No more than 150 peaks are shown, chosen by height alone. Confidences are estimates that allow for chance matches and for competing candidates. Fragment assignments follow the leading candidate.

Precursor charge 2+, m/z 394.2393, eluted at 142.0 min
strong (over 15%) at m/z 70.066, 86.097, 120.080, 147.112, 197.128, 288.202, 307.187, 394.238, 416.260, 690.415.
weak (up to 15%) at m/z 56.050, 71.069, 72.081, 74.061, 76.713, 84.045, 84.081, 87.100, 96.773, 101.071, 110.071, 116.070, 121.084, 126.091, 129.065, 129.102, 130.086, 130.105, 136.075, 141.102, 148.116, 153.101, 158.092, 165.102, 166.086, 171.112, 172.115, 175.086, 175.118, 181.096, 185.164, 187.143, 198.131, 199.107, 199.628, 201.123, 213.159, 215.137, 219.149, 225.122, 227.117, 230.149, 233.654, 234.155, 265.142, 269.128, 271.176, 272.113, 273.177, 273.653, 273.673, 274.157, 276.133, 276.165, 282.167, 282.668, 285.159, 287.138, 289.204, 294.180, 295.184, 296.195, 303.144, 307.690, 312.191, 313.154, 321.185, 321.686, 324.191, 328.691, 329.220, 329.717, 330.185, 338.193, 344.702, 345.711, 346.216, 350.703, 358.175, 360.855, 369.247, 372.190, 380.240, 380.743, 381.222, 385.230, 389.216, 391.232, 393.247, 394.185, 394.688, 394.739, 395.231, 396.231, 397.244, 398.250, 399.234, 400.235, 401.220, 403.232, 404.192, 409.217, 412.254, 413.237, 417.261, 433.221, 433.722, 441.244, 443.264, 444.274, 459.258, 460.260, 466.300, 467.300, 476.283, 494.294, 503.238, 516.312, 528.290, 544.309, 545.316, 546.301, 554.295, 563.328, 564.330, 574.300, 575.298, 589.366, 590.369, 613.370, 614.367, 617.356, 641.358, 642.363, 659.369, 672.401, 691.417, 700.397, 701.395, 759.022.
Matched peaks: {"175.118": "y1", "288.202": "y2", "476.283": "y4", "589.366": "y5", "199.107": "b2", "312.191": "b3", "413.237": "b4", "158.092": "y1-NH3", "271.176": "y2-NH3", "459.258": "y4-NH3", "181.096": "b2-H2O", "294.180": "b3-H2O", "74.061": "a1", "171.112": "a2", "385.230": "precursor-H2O²⁺", "394.238": "precursor²⁺", "70.066": "imm P", "86.097": "imm L/I", "71.069": "imm P M+1", "87.100": "imm L/I M+1", "172.115": "a2 M+1", "289.204": "y2 M+1", "295.184": "b3-H2O M+1", "394.739": "precursor²⁺ M+1", "460.260": "y4-NH3 M+1", "590.369": "y5 M+1"}
Rank 1: TPLTSLR, probability 0.50; PTLTSLR, probability 0.40
The order of two neighbouring residues is in doubt.
Measured neutral mass: 786.464 Da

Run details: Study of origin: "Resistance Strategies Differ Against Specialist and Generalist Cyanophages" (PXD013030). Conditions of this sample: organism: Synechococcus; treatment: cyanophage infection. Cleavage enzyme: trypsin. The peptide ions were fragmented by HCD; the mass spectrometer was Q Exactive.